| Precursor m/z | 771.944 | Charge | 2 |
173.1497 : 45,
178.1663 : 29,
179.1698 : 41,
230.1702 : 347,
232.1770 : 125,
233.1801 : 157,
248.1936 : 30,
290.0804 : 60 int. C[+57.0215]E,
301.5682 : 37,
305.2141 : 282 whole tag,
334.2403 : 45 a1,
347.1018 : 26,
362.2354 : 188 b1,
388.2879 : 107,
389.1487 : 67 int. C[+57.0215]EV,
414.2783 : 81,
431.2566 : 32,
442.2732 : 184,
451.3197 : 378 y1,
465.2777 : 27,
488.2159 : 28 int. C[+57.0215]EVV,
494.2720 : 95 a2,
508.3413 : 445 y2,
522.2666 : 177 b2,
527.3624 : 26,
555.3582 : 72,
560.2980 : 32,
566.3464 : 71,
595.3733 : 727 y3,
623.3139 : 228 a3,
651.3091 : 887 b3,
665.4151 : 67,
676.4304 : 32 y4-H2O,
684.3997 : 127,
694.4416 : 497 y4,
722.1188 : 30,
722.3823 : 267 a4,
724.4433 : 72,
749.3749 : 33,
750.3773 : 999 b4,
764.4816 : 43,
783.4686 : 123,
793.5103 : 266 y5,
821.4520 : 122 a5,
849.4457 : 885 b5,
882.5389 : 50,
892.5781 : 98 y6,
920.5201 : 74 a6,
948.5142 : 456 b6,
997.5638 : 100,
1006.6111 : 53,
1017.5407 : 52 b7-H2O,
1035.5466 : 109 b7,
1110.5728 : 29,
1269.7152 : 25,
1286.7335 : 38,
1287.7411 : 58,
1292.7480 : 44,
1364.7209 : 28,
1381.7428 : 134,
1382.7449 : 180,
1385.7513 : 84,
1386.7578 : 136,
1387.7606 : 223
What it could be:
  [+304.2071]-GC[+57.0215]EVVVSGK[+304.2071] [very high]
Modified residues: a TMTpro tag on the N-terminus, carbamidomethylation on C2 and a TMTpro tag on K9
Formula: C54[13C]14H117N13[15N]4O20S
Calculated mass: 1541.8733 Da
Bonds covered: 8 of 8
Precursor neutral mass: 1541.873 Da

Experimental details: Sample source (organism): Rattus norvegicus. Conditions of this sample: material: whole brain. The proteins were cleaved with trypsin. The instrument in this experiment was Orbitrap Fusion; ions were fragmented by HCD.